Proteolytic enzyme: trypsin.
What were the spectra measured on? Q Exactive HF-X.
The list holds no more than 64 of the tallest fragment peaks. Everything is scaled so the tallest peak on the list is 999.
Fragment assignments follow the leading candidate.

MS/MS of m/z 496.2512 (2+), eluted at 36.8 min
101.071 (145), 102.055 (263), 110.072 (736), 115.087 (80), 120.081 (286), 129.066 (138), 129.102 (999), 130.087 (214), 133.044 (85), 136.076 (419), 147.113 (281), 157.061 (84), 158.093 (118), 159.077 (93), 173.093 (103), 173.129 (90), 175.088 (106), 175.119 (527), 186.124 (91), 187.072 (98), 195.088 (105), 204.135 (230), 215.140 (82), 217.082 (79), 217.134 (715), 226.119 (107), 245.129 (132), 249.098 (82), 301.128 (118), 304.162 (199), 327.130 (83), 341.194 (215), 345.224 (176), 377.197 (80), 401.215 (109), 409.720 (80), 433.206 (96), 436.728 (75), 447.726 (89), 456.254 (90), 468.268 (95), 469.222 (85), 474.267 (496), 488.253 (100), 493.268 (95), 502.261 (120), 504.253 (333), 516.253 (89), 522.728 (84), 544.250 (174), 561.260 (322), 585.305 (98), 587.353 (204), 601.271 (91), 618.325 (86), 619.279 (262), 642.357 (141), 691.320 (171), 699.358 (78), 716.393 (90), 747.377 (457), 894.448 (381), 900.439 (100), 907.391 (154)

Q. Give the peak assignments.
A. y1 +K at 147.11 | y2 +G at 204.14 | y3 +H at 341.19 | y4 +Y at 504.25 | y5 +D at 619.28 | y6 +K at 747.38 | y7 +F at 894.45 | y7(2+) at 447.73 | b2 +PF at 245.13 | b4 +KD at 488.25 | y1-18 at 129.10 | y1-17 at 130.09 | y2-18 at 186.12 | y5-18 at 601.27 | a2 at 217.13 | a3 at 345.22 | internal HG at 195.09 | internal YH at 301.13 | internal KDYH at 544.25 | immonium H at 110.07 | immonium F at 120.08 | immonium Y at 136.08

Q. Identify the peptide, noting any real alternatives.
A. PFKDYHGK (prob. 99%)

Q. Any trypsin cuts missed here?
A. 1 left uncut: after K3.